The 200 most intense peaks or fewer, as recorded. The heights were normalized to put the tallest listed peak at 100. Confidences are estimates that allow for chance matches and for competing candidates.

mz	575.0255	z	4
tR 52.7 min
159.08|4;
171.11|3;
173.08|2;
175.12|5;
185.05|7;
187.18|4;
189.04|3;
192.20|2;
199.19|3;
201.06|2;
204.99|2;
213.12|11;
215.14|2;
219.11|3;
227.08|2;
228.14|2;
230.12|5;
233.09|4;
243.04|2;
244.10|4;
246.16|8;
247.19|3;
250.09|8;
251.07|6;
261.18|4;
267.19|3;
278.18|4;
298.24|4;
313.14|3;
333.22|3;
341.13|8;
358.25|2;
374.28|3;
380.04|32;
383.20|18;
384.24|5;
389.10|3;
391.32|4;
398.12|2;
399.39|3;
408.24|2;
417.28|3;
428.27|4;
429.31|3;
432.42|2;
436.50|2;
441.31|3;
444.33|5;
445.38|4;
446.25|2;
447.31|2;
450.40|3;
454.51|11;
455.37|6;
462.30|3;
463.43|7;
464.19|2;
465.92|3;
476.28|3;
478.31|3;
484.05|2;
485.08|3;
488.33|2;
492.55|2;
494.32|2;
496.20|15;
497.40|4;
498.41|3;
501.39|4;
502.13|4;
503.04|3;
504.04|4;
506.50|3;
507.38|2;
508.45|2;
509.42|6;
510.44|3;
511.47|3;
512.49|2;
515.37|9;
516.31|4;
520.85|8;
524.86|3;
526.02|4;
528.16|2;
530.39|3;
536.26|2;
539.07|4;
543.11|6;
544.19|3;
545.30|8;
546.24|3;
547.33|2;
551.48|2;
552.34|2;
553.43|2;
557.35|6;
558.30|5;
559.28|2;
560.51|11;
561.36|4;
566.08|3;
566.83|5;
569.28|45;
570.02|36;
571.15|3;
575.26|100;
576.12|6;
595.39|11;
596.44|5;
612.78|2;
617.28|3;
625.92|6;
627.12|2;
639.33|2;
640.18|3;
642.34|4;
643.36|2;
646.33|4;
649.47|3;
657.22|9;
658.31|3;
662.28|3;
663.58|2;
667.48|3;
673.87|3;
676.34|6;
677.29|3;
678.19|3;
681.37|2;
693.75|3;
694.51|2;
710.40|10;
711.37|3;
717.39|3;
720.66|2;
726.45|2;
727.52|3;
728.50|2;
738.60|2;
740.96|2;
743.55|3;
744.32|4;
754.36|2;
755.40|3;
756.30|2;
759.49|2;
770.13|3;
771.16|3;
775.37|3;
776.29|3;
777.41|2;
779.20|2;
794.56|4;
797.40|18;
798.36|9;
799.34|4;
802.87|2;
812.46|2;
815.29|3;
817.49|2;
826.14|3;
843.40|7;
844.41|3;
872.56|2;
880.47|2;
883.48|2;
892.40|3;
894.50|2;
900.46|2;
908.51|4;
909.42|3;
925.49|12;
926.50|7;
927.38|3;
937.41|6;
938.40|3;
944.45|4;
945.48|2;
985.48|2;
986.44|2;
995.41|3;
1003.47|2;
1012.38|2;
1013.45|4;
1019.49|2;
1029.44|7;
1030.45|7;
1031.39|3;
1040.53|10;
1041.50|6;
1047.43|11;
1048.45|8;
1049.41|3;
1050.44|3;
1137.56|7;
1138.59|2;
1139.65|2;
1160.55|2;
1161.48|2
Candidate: NYLHEWTCLPDQSDVIHAR
Match confidence: firm
Modified residues: none; Molecular formula: C101H149N29O31S; Precursor error: +1.5 ppm; Bonds covered: 16 of 18; Protein: Nebulin (NEB, P20929); Position in protein: 3112-3130; Organism: Homo sapiens; Residues the ladder does not order: N1-Y2, L3-H4
Explained peaks: 159.08 = imm. W, 175.12 = y1, 246.16 = y2, 250.09 = a2, 278.18 = b2, 298.24 = y5^2, 380.04 = y10^3, 383.20 = y3, 384.24 = y3 M+1, 463.43 = y8^2, 496.20 = y4, 520.85 = y9^2, 528.16 = b4, 569.28 = y10^2, 595.39 = y5, 596.44 = y5 M+1, 625.92 = y11^2, 657.22 = b5, 658.31 = b5 M+1, 710.40 = y6, 711.37 = y6 M+1, 797.40 = y7, 798.36 = y7 M+1, 843.40 = b6, 844.41 = b6 M+1, 925.49 = y8, 944.45 = b7, 945.48 = b7 M+1, 1029.44 = b8-18, 1040.53 = y9, 1041.50 = y9 M+1, 1047.43 = b8, 1048.45 = b8 M+1, 1137.56 = y10, 1138.59 = y10 M+1, 1160.55 = b9

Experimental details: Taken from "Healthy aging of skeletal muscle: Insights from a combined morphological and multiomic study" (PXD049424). Origin (species): Homo sapiens. Recorded for this sample: material: skeletal muscle biopsy; clinical group: healthy (no neuromuscular disorder); extract: whole tissue protein lysate, tryptic digest. Proteolysis was carried out with trypsin. Fragmentation was carried out by HCD, with Orbitrap Fusion Lumos as the instrument. Fragment tolerance: 0.5 m/z.